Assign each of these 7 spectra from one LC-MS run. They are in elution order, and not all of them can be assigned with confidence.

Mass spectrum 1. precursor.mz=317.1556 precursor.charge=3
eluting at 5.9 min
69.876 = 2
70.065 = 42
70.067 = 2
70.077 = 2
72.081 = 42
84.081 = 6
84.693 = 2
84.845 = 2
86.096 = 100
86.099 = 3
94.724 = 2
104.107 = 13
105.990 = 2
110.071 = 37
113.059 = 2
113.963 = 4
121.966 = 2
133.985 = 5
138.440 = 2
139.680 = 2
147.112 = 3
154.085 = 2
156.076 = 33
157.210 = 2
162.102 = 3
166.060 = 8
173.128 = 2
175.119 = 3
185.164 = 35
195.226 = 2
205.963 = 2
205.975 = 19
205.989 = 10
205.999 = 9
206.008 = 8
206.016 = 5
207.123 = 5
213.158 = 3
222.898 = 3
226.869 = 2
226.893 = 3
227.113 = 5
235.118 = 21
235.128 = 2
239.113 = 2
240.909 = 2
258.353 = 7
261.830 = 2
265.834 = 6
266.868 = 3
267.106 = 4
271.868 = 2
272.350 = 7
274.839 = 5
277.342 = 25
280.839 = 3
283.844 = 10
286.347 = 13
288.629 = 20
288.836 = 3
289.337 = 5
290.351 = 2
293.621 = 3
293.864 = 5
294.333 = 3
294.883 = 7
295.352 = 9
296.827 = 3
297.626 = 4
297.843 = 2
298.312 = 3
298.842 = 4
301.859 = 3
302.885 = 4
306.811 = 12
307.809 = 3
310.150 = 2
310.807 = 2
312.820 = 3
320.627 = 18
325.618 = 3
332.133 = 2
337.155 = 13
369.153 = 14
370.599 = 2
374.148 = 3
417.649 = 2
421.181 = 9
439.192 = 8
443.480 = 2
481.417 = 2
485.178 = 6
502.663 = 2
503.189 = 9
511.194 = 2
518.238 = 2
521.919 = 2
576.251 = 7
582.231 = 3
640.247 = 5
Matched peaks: 156.08 -> y1 +H | 227.11 -> y2 +A | 374.15 -> y3 +M(+15.99) | 503.19 -> y4 +Q(+0.98) | 640.25 -> y5 +H | 320.63 -> y5²⁺ | 369.15 -> y6²⁺ +P | 213.16 -> b2 +LV | 310.15 -> y3-CH4SO | 439.19 -> y4-CH4SO | 485.18 -> y4-H2O | 576.25 -> y5-CH4SO | 288.63 -> y5-CH4SO²⁺ | 337.16 -> y6-CH4SO²⁺ | 185.16 -> a2 | 207.12 -> PH-CO internal | 235.12 -> PH internal | 239.11 -> HQ(+0.98)-CO internal | 267.11 -> HQ(+0.98) internal | 511.19 -> PHQ(+0.98)M(+15.99) internal | 582.23 -> PHQ(+0.98)M(+15.99)A internal | 70.07 -> immonium P | 72.08 -> immonium V | 86.10 -> immonium L/I | 110.07 -> immonium H
Leading candidate: LVPHQ(+0.98)M(+15.99)AH
Probability: 75%

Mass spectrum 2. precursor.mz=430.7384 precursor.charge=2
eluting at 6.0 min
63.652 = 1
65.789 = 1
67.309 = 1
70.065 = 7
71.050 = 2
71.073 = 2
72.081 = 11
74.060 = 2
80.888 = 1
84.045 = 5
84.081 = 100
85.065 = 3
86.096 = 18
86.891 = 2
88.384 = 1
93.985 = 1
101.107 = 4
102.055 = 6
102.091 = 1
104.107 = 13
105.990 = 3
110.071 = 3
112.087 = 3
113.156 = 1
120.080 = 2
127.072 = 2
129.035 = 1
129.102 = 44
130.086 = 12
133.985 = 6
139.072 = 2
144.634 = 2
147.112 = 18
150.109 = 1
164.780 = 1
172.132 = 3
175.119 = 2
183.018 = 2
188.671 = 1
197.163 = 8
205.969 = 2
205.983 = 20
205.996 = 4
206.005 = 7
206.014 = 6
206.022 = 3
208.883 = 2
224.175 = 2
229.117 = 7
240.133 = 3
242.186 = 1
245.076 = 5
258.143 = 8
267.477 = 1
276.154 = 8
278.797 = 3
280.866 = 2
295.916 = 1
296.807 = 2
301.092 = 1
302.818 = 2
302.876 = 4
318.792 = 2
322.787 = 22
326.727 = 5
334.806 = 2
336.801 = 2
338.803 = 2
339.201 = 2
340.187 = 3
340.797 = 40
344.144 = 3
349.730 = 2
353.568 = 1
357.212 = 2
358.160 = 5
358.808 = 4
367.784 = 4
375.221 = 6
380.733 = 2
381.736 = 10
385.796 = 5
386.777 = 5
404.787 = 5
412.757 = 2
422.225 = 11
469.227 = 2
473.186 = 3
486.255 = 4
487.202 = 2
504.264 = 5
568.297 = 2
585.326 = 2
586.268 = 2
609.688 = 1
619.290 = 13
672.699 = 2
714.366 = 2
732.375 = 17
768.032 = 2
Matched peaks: 147.11 -> y1 +K | 276.15 -> y2 +E | 375.22 -> y3 +V | 504.26 -> y4 +Q(+0.98) | 619.29 -> y5 +D | 732.38 -> y6 +L | 242.19 -> b2 +KL | 357.21 -> b3 +D | 486.26 -> b4 +Q(+0.98) | 585.33 -> b5 +V | 714.37 -> b6 +E | 129.10 -> y1-H2O | 130.09 -> y1-NH3 | 258.14 -> y2-H2O | 224.18 -> b2-H2O | 339.20 -> b3-H2O | 340.19 -> b3-NH3 | 469.23 -> b4-NH3 | 568.30 -> b5-NH3 | 101.11 -> a1 | 422.23 -> parent-NH3²⁺ | 344.14 -> DQ(+0.98)V internal | 358.16 -> LDQ(+0.98) internal | 473.19 -> DQ(+0.98)VE internal | 72.08 -> immonium V | 84.05 -> immonium E-H2O | 84.08 -> immonium K-NH3 | 86.10 -> immonium L/I | 102.06 -> immonium E
Leading candidate: KLDQ(+0.98)VEK
Probability: 99%
Elemental formula: C37H65N9O14; Calculated mass: 859.4651 Da; Intensity explained: 53%; Bonds covered: 6 of 6; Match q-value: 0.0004; Protein match: ATP synthase peripheral stalk subunit OSCP, mitochondrial (Atp5po, Q9DB20)

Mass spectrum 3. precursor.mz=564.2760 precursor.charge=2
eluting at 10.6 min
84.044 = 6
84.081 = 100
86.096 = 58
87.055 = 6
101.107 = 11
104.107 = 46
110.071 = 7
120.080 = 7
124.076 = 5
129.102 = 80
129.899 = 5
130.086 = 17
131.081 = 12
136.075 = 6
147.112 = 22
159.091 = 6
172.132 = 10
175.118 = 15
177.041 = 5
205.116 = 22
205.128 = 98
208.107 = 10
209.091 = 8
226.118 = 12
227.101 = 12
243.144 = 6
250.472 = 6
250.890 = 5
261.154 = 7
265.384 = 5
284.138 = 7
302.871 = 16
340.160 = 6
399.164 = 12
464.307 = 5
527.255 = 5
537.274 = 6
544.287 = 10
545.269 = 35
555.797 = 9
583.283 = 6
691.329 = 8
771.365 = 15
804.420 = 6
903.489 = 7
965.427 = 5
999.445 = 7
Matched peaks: 147.11 -> y1 +K | 545.27 -> y4 +PWN(+0.98) | 771.37 -> y6 +PE | 999.45 -> y8 +NN | 243.14 -> b2 +KN | 583.28 -> b5 +NPE | 129.10 -> y1-H2O | 130.09 -> y1-NH3 | 527.26 -> y4-H2O | 226.12 -> b2-NH3 | 340.16 -> b3-NH3 | 101.11 -> a1 | 84.04 -> immonium E-H2O | 84.08 -> immonium K-NH3 | 87.06 -> immonium N | 159.09 -> immonium W
Leading candidate: KNNPEPWN(+0.98)K
Probability: 70%

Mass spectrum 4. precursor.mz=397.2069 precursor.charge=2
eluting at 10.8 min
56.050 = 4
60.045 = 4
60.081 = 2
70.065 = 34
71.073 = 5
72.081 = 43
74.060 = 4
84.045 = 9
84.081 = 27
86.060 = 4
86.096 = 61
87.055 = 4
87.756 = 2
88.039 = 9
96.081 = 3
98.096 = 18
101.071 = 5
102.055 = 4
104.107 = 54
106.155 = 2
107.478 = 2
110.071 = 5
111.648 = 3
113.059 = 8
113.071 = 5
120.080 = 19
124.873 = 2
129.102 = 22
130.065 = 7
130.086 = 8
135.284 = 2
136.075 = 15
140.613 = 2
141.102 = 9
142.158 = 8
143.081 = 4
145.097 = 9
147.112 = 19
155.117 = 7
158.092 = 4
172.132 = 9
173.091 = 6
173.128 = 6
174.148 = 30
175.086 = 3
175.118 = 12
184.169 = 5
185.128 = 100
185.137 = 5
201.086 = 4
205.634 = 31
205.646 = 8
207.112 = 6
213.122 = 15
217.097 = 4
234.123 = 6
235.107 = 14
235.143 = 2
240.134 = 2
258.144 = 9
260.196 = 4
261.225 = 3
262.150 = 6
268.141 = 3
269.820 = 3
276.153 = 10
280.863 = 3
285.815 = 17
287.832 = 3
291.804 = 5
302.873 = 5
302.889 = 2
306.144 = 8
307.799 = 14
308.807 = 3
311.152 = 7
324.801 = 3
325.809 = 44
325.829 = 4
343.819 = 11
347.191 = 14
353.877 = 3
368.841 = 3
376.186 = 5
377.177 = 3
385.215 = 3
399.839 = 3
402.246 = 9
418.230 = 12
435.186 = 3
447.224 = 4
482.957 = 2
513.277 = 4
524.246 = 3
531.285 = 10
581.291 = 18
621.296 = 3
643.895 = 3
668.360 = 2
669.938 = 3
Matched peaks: 147.11 -> y1 +K | 276.15 -> y2 +E | 347.19 -> y3 +A | 418.23 -> y4 +A | 581.29 -> y5 +Y | 213.12 -> b2 +(+26.02)-SV | 376.19 -> b3 +Y | 447.22 -> b4 +A | 129.10 -> y1-H2O | 130.09 -> y1-NH3 | 258.14 -> y2-H2O | 86.06 -> a1 | 185.13 -> a2 | 306.14 -> YAA internal | 435.19 -> YAAE internal | 60.05 -> immonium S | 72.08 -> immonium V | 84.05 -> immonium E-H2O | 84.08 -> immonium K-NH3 | 102.06 -> immonium E | 136.08 -> immonium Y
Leading candidate: (+26.02)-SVYAAEK
Probability: 60%

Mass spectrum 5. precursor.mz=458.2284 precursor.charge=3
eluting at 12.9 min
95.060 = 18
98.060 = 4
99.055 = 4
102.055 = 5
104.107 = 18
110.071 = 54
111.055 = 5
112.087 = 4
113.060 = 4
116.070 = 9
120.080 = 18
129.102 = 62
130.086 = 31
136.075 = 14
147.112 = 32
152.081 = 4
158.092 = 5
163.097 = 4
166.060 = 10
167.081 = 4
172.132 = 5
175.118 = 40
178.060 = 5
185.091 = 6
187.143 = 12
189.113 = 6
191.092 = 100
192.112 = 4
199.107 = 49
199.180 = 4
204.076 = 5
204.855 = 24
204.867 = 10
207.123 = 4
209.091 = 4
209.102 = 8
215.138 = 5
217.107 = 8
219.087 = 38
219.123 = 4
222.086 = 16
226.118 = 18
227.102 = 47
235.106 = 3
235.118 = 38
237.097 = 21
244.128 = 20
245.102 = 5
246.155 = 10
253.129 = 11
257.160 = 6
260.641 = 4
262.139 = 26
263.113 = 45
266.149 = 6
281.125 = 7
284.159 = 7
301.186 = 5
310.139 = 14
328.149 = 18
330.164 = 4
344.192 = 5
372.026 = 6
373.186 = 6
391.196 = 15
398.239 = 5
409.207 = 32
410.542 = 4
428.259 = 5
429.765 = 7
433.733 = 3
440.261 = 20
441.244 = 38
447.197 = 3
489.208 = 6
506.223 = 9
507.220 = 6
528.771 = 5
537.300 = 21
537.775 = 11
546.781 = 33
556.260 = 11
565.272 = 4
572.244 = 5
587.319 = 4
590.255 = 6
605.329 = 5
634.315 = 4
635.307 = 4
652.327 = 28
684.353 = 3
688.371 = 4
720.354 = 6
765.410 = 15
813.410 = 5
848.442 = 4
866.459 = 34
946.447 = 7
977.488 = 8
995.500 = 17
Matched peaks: 147.11 -> y1 +K | 262.14 -> y2 +D | 409.21 -> y3 +F | 537.30 -> y4 +K | 652.33 -> y5 +D | 765.41 -> y6 +L | 866.46 -> y7 +T | 433.73 -> y7²⁺ | 995.50 -> y8 +E | 546.78 -> y9²⁺ +P | 410.54 -> y10³⁺ +H | 281.13 -> b2 +(+42.01)-TH | 507.22 -> b4 +PE | 129.10 -> y1-H2O | 130.09 -> y1-NH3 | 244.13 -> y2-H2O | 391.20 -> y3-H2O | 260.64 -> y4-NH3²⁺ | 634.32 -> y5-H2O | 635.31 -> y5-NH3 | 848.44 -> y7-H2O | 977.49 -> y8-H2O | 537.78 -> y9-H2O²⁺ | 263.11 -> b2-H2O | 489.21 -> b4-H2O | 590.26 -> b5-H2O | 116.07 -> a1 | 253.13 -> a2 | 310.14 -> PET-H2O internal | 328.15 -> PET internal | 330.16 -> TLD internal | 506.22 -> DKFD internal | 556.26 -> PETLD internal | 684.35 -> PETLDK internal | 102.06 -> immonium E | 110.07 -> immonium H | 120.08 -> immonium F
Leading candidate: (+42.01)-THPETLDKFDK
Probability: 90%
Elemental formula: C61H93N15O21; Calculated mass: 1371.6670 Da; Intensity explained: 45%; Bonds covered: 10 of 10; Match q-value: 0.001; Protein match: Myoglobin (Mb, P04247)

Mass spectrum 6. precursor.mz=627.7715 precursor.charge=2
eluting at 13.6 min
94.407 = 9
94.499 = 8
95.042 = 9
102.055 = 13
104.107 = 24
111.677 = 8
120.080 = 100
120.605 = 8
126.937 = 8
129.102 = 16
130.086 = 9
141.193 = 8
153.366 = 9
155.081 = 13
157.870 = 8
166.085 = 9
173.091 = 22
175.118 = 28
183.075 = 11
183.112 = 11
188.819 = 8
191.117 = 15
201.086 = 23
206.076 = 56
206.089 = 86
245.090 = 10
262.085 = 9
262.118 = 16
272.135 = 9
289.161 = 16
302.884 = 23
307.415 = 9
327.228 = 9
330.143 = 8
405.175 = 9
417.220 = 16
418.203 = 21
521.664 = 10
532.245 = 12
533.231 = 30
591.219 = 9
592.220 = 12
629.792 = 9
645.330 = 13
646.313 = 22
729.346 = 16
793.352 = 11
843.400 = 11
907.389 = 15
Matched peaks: 175.12 -> y1 +R | 289.16 -> y2 +N | 418.20 -> y3 +Q(+0.98) | 533.23 -> y4 +D | 646.31 -> y5 +I | 793.35 -> y6 +M(+15.99) | 907.39 -> y7 +N | 201.09 -> b2 +EA | 272.14 -> y2-NH3 | 729.35 -> y6-CH4SO | 183.08 -> b2-H2O | 330.14 -> b3-H2O | 591.22 -> b5-H2O | 102.06 -> a1 | 173.09 -> a2 | 262.09 -> NM(+15.99) internal | 262.12 -> FN internal | 120.08 -> immonium F
Leading candidate: EAFNM(+15.99)IDQ(+0.98)NR
Probability: 95%
Elemental formula: C51H79N15O20S; Calculated mass: 1253.5347 Da; Intensity explained: 45%; Bonds covered: 8 of 9; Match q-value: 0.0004

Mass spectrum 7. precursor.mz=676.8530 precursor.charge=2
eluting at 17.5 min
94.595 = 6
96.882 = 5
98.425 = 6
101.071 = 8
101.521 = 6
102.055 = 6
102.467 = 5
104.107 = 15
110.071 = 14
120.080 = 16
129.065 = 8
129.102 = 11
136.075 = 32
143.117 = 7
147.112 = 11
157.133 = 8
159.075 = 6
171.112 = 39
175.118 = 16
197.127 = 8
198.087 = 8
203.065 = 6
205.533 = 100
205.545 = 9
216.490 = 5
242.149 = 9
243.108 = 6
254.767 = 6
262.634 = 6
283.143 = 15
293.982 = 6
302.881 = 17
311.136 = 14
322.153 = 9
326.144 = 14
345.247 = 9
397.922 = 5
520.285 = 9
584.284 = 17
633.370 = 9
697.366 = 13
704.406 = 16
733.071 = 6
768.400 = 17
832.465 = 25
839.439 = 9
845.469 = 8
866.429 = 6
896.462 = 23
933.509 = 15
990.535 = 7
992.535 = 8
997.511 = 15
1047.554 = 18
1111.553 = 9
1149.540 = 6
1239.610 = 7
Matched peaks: 175.12 -> y1 +R | 322.15 -> y2 +M(+15.99) | 584.28 -> y4 +YV | 697.37 -> y5 +L | 768.40 -> y6 +A | 839.44 -> y7 +A | 896.46 -> y8 +G | 997.51 -> y9 +T | 1111.55 -> y11 +GG | 1239.61 -> y13 +GA | 171.11 -> b2 +IG | 242.15 -> b3 +A | 520.29 -> y4-CH4SO | 633.37 -> y5-CH4SO | 704.41 -> y6-CH4SO | 832.47 -> y8-CH4SO | 933.51 -> y9-CH4SO | 990.54 -> y10-CH4SO | 1047.55 -> y11-CH4SO | 143.12 -> a2 | 243.11 -> GAGG internal | 136.08 -> immonium Y
Leading candidate: IGAGGTGAALYVM(+15.99)R
Probability: 99%
Elemental formula: C58H97N17O18S; Calculated mass: 1351.6918 Da; Intensity explained: 46%; Bonds covered: 11 of 13; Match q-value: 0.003; Protein match: Cytochrome c oxidase subunit NDUFA4 (Ndufa4, Q62425)

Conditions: Sample organism: Mus musculus. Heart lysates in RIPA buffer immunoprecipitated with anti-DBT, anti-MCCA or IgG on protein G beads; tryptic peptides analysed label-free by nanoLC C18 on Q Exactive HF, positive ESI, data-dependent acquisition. Protease used: trypsin. These are HCD spectra.